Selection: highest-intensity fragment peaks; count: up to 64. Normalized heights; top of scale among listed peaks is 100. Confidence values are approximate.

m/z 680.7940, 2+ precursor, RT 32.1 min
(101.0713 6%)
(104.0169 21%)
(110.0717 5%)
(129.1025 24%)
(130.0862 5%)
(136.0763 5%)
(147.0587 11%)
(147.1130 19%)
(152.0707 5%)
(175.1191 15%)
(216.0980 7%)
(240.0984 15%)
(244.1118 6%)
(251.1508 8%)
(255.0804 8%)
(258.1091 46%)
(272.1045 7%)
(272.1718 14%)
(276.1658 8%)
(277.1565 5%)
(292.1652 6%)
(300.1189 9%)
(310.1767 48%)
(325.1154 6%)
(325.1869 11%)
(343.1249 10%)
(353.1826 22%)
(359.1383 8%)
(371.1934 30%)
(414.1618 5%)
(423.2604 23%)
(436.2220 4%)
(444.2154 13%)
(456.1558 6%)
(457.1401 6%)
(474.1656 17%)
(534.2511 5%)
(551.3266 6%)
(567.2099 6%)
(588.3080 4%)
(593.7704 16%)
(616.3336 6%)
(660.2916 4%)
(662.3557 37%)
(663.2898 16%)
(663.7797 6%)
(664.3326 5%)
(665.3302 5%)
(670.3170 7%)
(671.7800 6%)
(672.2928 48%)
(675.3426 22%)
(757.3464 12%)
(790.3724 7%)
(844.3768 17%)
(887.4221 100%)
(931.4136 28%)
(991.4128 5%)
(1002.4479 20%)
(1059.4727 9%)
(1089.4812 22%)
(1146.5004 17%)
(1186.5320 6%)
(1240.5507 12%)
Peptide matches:
#1 C[Propionamide]PSDPDSTSQPR: 0.90
Modifications: propionamide on C1
Formula: C53H85N17O23S
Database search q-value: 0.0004
Source protein: Dynamin-binding protein (DNMBP, Q6XZF7)
Organism: Homo sapiens
Fragment annotation:
ion	m/z
y8	887.4221
y10	1089.4812
y6	675.3426
y9	1002.4479
b4	474.1656
y11++	593.7704
y1	175.1191
y2	272.1718
y8++	444.2154
a1	147.0587
PSD internal	300.1189
b3	359.1383
y7	790.3724
b2	272.1045
y11	1186.5320
Q immonium	101.0713
a2	244.1118
b4-H2O	456.1558
y5	588.3080

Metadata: The sample comes from Homo sapiens. Digested with trypsin. Instrument: Q Exactive HF (fragmentation by HCD).